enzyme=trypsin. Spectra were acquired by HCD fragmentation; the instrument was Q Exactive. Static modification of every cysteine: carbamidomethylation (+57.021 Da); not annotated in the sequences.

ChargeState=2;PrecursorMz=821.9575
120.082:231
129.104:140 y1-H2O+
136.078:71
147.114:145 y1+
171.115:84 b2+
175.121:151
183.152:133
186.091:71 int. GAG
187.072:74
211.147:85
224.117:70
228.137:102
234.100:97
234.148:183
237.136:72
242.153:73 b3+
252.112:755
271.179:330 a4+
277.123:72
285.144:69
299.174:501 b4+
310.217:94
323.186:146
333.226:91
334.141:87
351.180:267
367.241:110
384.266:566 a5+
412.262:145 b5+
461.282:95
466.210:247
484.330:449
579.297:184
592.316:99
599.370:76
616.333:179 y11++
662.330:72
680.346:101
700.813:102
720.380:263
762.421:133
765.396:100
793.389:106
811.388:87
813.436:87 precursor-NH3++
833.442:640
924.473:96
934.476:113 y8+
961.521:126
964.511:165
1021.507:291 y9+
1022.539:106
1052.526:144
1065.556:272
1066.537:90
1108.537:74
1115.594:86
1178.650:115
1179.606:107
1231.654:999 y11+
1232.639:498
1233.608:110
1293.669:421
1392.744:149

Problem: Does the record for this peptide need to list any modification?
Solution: No, none.

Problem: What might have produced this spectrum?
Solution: LGAGLPISTPCTTINK 0.99

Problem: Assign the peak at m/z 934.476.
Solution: The ion y8+ gives the peak at m/z 934.476; it corresponds to the last 8 residues (TPCTTINK), charge 1+.

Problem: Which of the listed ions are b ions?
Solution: b2, b3, b4 and b5.